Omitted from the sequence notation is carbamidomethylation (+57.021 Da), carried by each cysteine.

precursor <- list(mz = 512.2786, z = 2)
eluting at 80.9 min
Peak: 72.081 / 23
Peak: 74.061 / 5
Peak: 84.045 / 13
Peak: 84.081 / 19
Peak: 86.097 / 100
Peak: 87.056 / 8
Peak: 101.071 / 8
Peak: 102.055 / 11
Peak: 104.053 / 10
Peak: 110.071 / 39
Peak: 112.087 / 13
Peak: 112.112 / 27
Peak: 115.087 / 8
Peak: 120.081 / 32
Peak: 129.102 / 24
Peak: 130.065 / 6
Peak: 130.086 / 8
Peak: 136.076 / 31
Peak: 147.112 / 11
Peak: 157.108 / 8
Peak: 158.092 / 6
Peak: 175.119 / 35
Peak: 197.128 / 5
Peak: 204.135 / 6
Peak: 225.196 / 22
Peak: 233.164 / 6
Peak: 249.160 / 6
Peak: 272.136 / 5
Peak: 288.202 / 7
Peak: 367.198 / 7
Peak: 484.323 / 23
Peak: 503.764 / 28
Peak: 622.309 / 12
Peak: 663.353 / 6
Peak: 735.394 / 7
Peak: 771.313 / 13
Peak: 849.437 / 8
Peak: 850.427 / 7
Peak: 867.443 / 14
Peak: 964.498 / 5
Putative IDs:
  RGFFNLNR (very strong, 99%)
Modified residues: none; Calculated mass: 1022.5410 Da; Share of listed intensity explained: 46%; Bond coverage: 5 of 7; From protein: Unconventional myosin-XVIIIa (Myo18a, Q9JMH9); Protein's organism: Mus musculus; Measured neutral mass: 1022.543 Da
Fragment annotation:
86.097,immonium L/I
87.056,immonium N
112.087,immonium R-NH3
120.081,immonium F
157.108,y1-H2O+
158.092,y1-NH3+
175.119,y1+
272.136,y2-NH3+
503.764,precursor-NH3++
622.309,b5+
663.353,y5+
735.394,b6+
849.437,b7+
850.427,y7-NH3+
867.443,y7+

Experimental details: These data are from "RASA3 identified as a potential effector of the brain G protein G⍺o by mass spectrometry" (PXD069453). The sample comes from Mus musculus. Peptides were generated by digestion with trypsin. MS used: Q Exactive Plus.